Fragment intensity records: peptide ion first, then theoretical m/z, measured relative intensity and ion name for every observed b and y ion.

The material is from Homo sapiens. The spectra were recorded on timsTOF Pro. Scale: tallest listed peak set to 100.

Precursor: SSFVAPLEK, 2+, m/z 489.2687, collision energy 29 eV
BEGIN PEAKS
486.292 = 100.0 = y(4)
656.398 = 88.2 = y(6)
557.329 = 83.4 = y(5)
276.155 = 64.2 = y(2)
803.466 = 56.2 = y(7)
890.498 = 33.2 = y(8)
END PEAKS

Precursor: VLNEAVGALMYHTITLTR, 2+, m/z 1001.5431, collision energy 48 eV
BEGIN PEAKS
389.251 = 100.0 = y(3)
327.203 = 99.0 = b(3)
867.493 = 90.3 = b(9)
754.409 = 82.5 = b(8)
490.298 = 78.7 = y(4)
704.430 = 78.7 = y(6)
603.382 = 75.7 = y(5)
456.245 = 68.0 = b(4)
683.372 = 66.0 = b(7)
1135.593 = 64.1 = y(9)
527.282 = 63.1 = b(5)
1376.735 = 63.1 = y(12)
841.489 = 47.6 = y(7)
1319.714 = 40.8 = y(11)
1004.552 = 35.9 = y(8)
END PEAKS

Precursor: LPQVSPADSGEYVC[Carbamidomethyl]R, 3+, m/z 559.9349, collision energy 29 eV
BEGIN PEAKS
434.218 = 100.0 = y(3)
597.281 = 33.4 = y(4)
1081.516 = 28.8 = b(11)
525.303 = 28.4 = b(5)
985.404 = 27.2 = y(8)
952.473 = 25.6 = b(10)
335.150 = 22.2 = y(2)
1240.526 = 20.9 = y(11)
622.356 = 18.4 = b(6)
726.324 = 18.4 = y(5)
808.420 = 18.4 = b(8)
870.377 = 18.4 = y(7)
1056.442 = 16.6 = y(9)
693.393 = 14.7 = b(7)
783.345 = 9.4 = y(6)
END PEAKS

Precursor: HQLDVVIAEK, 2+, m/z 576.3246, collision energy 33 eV
BEGIN PEAKS
494.236 = 100.0 = b(4)
692.373 = 85.2 = b(6)
805.457 = 72.3 = b(7)
658.413 = 62.2 = y(6)
593.304 = 60.8 = b(5)
886.524 = 57.4 = y(8)
266.125 = 47.3 = b(2)
460.277 = 46.6 = y(4)
773.440 = 46.6 = y(7)
1014.583 = 43.2 = y(9)
559.345 = 42.6 = y(5)
876.494 = 42.6 = b(8)
END PEAKS

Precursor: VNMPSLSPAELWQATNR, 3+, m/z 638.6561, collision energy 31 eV
BEGIN PEAKS
826.413 = 100.0 = b(8)
785.405 = 82.6 = y(14)++
642.328 = 80.9 = b(6)
1088.548 = 71.3 = y(9)
775.385 = 64.4 = y(6)
589.305 = 56.5 = y(5)
1185.601 = 56.5 = y(10)
897.450 = 38.3 = b(9)
END PEAKS

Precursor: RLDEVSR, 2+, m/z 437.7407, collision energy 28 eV
BEGIN PEAKS
514.262 = 100.0 = b(4)
361.219 = 98.4 = y(3)
490.262 = 67.5 = y(4)
718.373 = 66.7 = y(6)
700.362 = 53.2 = b(6)
605.289 = 42.8 = y(5)
385.219 = 37.3 = b(3)
613.330 = 31.0 = b(5)
END PEAKS

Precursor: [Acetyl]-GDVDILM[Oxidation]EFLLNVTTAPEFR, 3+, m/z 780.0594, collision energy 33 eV
BEGIN PEAKS
411.211 = 100.0 = y(7)++
548.283 = 89.8 = y(4)
619.320 = 72.5 = y(5)
1034.526 = 69.6 = y(9)
720.367 = 63.8 = y(6)
322.187 = 63.0 = y(2)
920.484 = 34.8 = y(8)
1147.611 = 26.1 = y(10)
821.415 = 15.2 = y(7)
END PEAKS

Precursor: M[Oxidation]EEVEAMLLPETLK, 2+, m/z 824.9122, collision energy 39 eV
BEGIN PEAKS
1243.697 = 100.0 = y(11)
813.508 = 69.9 = y(7)
944.549 = 63.0 = y(8)
705.276 = 58.9 = b(6)
406.128 = 57.8 = b(3)
587.340 = 57.2 = y(5)
361.245 = 49.1 = y(3)
634.239 = 47.4 = b(5)
1062.485 = 45.1 = b(9)
505.196 = 42.2 = b(4)
836.316 = 41.6 = b(7)
1015.586 = 41.0 = y(9)
1372.739 = 37.0 = y(12)
1144.628 = 35.3 = y(10)
700.424 = 29.5 = y(6)
949.401 = 8.1 = b(8)
END PEAKS

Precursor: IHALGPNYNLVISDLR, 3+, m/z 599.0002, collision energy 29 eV
BEGIN PEAKS
322.187 = 100.0 = b(3)
703.389 = 100.0 = b(7)
492.293 = 93.4 = b(5)
603.346 = 92.0 = y(5)
490.262 = 78.1 = y(4)
251.150 = 72.9 = b(2)
815.499 = 66.2 = y(7)
288.203 = 64.3 = y(2)
435.271 = 57.6 = b(4)
433.730 = 54.3 = b(8)++
1093.579 = 51.0 = b(10)
403.230 = 43.7 = y(3)
980.495 = 35.8 = b(9)
866.452 = 35.1 = b(8)
1192.647 = 32.4 = b(11)
702.414 = 28.5 = y(6)
END PEAKS

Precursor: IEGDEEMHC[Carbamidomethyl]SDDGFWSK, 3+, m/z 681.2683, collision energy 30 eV
BEGIN PEAKS
964.857 = 100.0 = y(16)++
900.335 = 70.4 = y(15)++
471.187 = 48.6 = b(8)++
814.311 = 47.8 = y(13)++
619.748 = 46.2 = y(10)++
624.314 = 43.1 = y(5)
685.269 = 36.8 = y(11)++
243.134 = 34.8 = b(2)
420.224 = 31.2 = y(3)
1369.530 = 30.8 = y(11)
1238.490 = 27.3 = y(10)
941.400 = 14.2 = y(8)
854.368 = 8.7 = y(7)
END PEAKS

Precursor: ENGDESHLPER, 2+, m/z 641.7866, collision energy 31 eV
BEGIN PEAKS
1039.480 = 100.0 = y(9)
882.359 = 88.5 = b(8)
982.459 = 64.1 = y(8)
514.298 = 63.5 = y(4)
651.357 = 59.0 = y(5)
632.216 = 46.8 = b(6)
738.389 = 44.9 = y(6)
401.214 = 41.0 = y(3)
769.275 = 28.2 = b(7)
END PEAKS

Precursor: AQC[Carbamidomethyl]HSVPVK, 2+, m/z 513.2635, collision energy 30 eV
BEGIN PEAKS
343.234 = 100.0 = y(3)
584.225 = 98.0 = b(5)
826.424 = 90.2 = y(7)
666.393 = 59.5 = y(6)
879.414 = 36.6 = b(8)
780.346 = 35.3 = b(7)
683.293 = 22.2 = b(6)
529.334 = 12.4 = y(5)
END PEAKS

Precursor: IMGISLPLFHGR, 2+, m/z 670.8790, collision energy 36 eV
BEGIN PEAKS
726.405 = 100.0 = y(6)
302.153 = 35.6 = b(3)
926.521 = 24.8 = y(8)
516.268 = 23.3 = y(4)
415.237 = 20.3 = b(4)
502.269 = 17.6 = b(5)
1227.667 = 17.3 = y(11)
839.489 = 15.6 = y(7)
232.140 = 15.3 = y(2)
1039.605 = 15.1 = y(9)
1096.626 = 14.4 = y(10)
615.353 = 10.2 = b(6)
629.352 = 8.4 = y(5)
369.199 = 4.5 = y(3)
END PEAKS